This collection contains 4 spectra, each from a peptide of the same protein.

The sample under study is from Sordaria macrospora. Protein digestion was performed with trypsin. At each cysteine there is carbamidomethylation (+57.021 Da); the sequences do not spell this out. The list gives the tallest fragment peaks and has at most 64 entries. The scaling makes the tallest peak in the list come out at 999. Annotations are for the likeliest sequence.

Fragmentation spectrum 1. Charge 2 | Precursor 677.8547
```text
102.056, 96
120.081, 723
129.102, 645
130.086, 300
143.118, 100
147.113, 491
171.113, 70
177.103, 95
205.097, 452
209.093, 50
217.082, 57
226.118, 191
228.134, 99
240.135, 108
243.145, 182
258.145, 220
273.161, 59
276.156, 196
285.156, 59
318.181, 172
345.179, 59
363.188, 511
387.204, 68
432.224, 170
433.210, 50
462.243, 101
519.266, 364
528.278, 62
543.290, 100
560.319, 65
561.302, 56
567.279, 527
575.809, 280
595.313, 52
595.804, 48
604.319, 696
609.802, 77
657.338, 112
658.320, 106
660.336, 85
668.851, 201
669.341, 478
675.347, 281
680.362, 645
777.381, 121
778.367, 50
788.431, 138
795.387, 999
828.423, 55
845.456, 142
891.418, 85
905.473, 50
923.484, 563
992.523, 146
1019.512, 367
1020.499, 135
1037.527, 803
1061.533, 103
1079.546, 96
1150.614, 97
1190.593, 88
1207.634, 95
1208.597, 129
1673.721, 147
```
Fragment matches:
| m/z | ion |
|---|---|
| 147.113 | y1 +K |
| 276.156 | y2 +E |
| 363.188 | y3 +S |
| 567.279 | y5 +GF |
| 680.362 | y6 +L |
| 795.387 | y7 +D |
| 923.484 | y8 +K |
| 462.243 | y8++ |
| 1037.527 | y9 +N |
| 519.266 | y9++ |
| 1150.614 | y10 +L |
| 575.809 | y10++ |
| 1207.634 | y11 +G |
| 604.319 | y11++ |
| 205.097 | b2 +FG |
| 318.181 | b3 +L |
| 432.224 | b4 +N |
| 560.319 | b5 +K |
| 675.347 | b6 +D |
| 788.431 | b7 +L |
| 845.456 | b8 +G |
| 992.523 | b9 +F |
| 1079.546 | b10 +S |
| 1208.597 | b11 +E |
| 129.102 | y1-H2O |
| 130.086 | y1-NH3 |
| 258.145 | y2-H2O |
| 345.179 | y3-H2O |
| 777.381 | y7-H2O |
| 778.367 | y7-NH3 |
| 905.473 | y8-H2O |
| 1019.512 | y9-H2O |
| 1020.499 | y9-NH3 |
| 595.313 | y11-H2O++ |
| 543.290 | b5-NH3 |
| 657.338 | b6-H2O |
| 658.320 | b6-NH3 |
| 828.423 | b8-NH3 |
| 1061.533 | b10-H2O |
| 1190.593 | b11-H2O |
| 177.103 | a2 |
| 668.851 | prec-H2O++ |
| 669.341 | prec-NH3++ |
| 143.118 | internal-GL-CO |
| 171.113 | internal-GL |
| 217.082 | internal-SE |
| 228.134 | internal-LN |
| 243.145 | internal-NK |
| 285.156 | internal-GLN |
| 433.210 | internal-DLGF |
| 102.056 | imm E |
| 120.081 | imm F |
Rank 1: FGLNKDLGFSEK - 99%

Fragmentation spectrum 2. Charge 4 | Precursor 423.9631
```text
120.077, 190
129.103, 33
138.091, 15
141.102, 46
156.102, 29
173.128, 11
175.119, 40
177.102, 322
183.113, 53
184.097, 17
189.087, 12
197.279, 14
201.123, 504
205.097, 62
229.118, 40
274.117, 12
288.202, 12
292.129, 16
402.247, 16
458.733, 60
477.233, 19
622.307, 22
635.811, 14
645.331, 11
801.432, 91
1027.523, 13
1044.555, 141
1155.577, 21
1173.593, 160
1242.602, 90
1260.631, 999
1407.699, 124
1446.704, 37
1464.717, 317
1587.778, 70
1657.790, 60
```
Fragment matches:
| m/z | ion |
|---|---|
| 175.119 | y1 +R |
| 288.202 | y2 +I |
| 402.247 | y3 +N |
| 645.331 | y5 +NE |
| 801.432 | y6 +R |
| 458.733 | y7++ +D |
| 1044.555 | y8 +K |
| 1173.593 | y9 +E |
| 1260.631 | y10 +S |
| 1407.699 | y11 +F |
| 1464.717 | y12 +G |
| 229.118 | b2 +DL |
| 1027.523 | y8-NH3 |
| 1155.577 | y9-H2O |
| 622.307 | y10-NH3++ |
| 1446.704 | y12-H2O |
| 201.123 | a2 |
| 177.102 | internal-GF-CO |
| 205.097 | internal-GF |
| 274.117 | internal-GFS-H2O |
| 292.129 | internal-GFS |
Rank 1: DLGFSEKDRNENIR - 99%

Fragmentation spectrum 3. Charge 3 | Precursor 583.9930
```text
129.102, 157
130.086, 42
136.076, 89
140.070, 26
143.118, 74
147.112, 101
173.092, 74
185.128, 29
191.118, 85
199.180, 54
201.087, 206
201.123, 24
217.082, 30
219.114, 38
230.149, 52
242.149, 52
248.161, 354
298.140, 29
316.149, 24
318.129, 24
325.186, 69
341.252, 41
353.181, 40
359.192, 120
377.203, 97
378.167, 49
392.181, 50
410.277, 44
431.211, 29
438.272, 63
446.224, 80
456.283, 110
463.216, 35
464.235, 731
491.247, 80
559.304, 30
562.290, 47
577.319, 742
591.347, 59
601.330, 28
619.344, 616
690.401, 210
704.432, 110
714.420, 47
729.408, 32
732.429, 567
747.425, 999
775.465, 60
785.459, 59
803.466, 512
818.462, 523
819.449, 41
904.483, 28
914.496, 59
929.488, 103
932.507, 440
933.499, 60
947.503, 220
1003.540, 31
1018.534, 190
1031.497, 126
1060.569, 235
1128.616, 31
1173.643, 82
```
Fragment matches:
| m/z | ion |
|---|---|
| 147.112 | y1 +K |
| 248.161 | y2 +T |
| 377.203 | y3 +E |
| 464.235 | y4 +S |
| 577.319 | y5 +I |
| 690.401 | y6 +L |
| 747.425 | y7 +G |
| 818.462 | y8 +A |
| 947.503 | y9 +E |
| 1018.534 | y10 +A |
| 341.252 | b3 +KIV |
| 456.283 | b4 +D |
| 619.344 | b5 +Y |
| 732.429 | b6 +L |
| 803.466 | b7 +A |
| 932.507 | b8 +E |
| 1003.540 | b9 +A |
| 1060.569 | b10 +G |
| 1173.643 | b11 +L |
| 129.102 | y1-H2O |
| 130.086 | y1-NH3 |
| 230.149 | y2-H2O |
| 359.192 | y3-H2O |
| 446.224 | y4-H2O |
| 559.304 | y5-H2O |
| 729.408 | y7-H2O |
| 929.488 | y9-H2O |
| 438.272 | b4-H2O |
| 601.330 | b5-H2O |
| 714.420 | b6-H2O |
| 785.459 | b7-H2O |
| 914.496 | b8-H2O |
| 591.347 | a5 |
| 704.432 | a6 |
| 173.092 | internal-AE-CO |
| 185.128 | internal-LA |
| 201.087 | internal-AE |
| 201.123 | internal-IS |
| 217.082 | internal-SE |
| 242.149 | internal-AGL |
| 318.129 | internal-SET |
| 378.167 | internal-VDY |
| 392.181 | internal-DYL |
| 431.211 | internal-ISET |
| 463.216 | internal-DYLA |
| 491.247 | internal-IVDY |
| 136.076 | imm Y |
Rank 1: KIVDYLAEAGLISETK - 99%

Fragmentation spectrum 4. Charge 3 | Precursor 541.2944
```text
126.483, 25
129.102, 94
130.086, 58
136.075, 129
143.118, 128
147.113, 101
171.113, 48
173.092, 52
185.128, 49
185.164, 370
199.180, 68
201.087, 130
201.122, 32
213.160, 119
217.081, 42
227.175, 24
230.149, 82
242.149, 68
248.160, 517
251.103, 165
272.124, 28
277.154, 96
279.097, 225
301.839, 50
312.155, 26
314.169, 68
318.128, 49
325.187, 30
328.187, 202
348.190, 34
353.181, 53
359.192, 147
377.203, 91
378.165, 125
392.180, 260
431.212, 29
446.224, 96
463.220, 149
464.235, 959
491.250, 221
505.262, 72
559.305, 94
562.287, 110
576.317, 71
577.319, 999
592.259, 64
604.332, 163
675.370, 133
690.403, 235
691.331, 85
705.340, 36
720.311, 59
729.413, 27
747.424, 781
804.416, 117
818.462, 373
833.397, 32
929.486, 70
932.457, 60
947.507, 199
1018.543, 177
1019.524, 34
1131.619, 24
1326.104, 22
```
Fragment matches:
| m/z | ion |
|---|---|
| 147.113 | y1 +K |
| 248.160 | y2 +T |
| 377.203 | y3 +E |
| 464.235 | y4 +S |
| 577.319 | y5 +I |
| 690.403 | y6 +L |
| 747.424 | y7 +G |
| 818.462 | y8 +A |
| 947.507 | y9 +E |
| 1018.543 | y10 +A |
| 1131.619 | y11 +L |
| 213.160 | b2 +IV |
| 328.187 | b3 +D |
| 491.250 | b4 +Y |
| 604.332 | b5 +L |
| 675.370 | b6 +A |
| 804.416 | b7 +E |
| 129.102 | y1-H2O |
| 130.086 | y1-NH3 |
| 230.149 | y2-H2O |
| 359.192 | y3-H2O |
| 446.224 | y4-H2O |
| 559.305 | y5-H2O |
| 729.413 | y7-H2O |
| 929.486 | y9-H2O |
| 185.164 | a2 |
| 143.118 | internal-GL-CO |
| 171.113 | internal-GL |
| 173.092 | internal-AE-CO |
| 185.128 | internal-LA |
| 199.180 | internal-LI-CO |
| 201.087 | internal-AE |
| 201.122 | internal-IS |
| 217.081 | internal-SE |
| 227.175 | internal-LI |
| 242.149 | internal-AGL |
| 251.103 | internal-DY-CO |
| 272.124 | internal-AEA |
| 277.154 | internal-YL |
| 279.097 | internal-DY |
| 314.169 | internal-LAE |
| 318.128 | internal-SET |
| 348.190 | internal-YLA |
| 378.165 | internal-VDY |
| 392.180 | internal-DYL |
| 431.212 | internal-ISET |
| 463.220 | internal-DYLA |
| 136.075 | imm Y |
Rank 1: IVDYLAEAGLISETK - 99%

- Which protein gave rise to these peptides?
  Adenylyl-sulfate kinase (SMACR_08456, A0A8S8ZC33).

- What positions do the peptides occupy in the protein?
  FGLNKDLGFSEK (65-76), DLGFSEKDRNENIR (70-83), KIVDYLAEAGLISETK (193-208), IVDYLAEAGLISETK (194-208).

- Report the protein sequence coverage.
  The coverage comes to 35 of 211 residues, or 17%.